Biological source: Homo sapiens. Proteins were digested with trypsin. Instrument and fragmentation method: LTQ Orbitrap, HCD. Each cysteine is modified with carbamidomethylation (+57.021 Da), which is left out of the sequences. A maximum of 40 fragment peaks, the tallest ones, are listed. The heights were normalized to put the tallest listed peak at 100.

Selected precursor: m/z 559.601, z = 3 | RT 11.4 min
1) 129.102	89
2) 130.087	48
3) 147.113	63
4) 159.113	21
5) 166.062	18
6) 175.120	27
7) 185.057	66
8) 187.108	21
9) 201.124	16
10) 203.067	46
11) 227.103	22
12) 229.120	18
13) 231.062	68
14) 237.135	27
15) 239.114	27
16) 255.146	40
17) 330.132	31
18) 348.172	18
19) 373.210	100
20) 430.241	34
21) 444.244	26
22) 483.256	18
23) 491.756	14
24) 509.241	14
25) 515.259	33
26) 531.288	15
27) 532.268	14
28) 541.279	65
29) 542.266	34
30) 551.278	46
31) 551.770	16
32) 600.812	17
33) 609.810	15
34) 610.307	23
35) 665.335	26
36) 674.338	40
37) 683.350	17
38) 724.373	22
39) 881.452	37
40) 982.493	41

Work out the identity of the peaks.
129.102: y(1)-H2O | 130.087: y(1)-NH3 | 147.113: y(1) | 187.108: y(3)^2+ | 201.124: internal VE-CO | 203.067: a(2) | 227.103: internal PE | 229.120: internal VE | 231.062: b(2) | 237.135: internal VH | 239.114: internal HT | 330.132: b(3) | 373.210: y(3) | 444.244: y(4) | 491.756: y(9)^2+ | 551.278: y(10)-H2O^2+ | 551.770: y(10)-NH3^2+ | 600.812: y(11)-H2O^2+ | 609.810: y(11)^2+ | 665.335: y(6)-NH3 | 674.338: y(12)^2+ | 881.452: y(8) | 982.493: y(9)

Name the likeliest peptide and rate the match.
DDVEVHTAQTHAPEK
Probability correct: 99%

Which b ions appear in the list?
b2 and b3.

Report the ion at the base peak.
The peak at m/z 373.210 belongs to y(3), i.e. the last 3 residues (PEK), charge 1+.

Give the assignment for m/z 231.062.
The m/z 231.062 peak is b(2), meaning the first 2 residues (DD), charge 1+.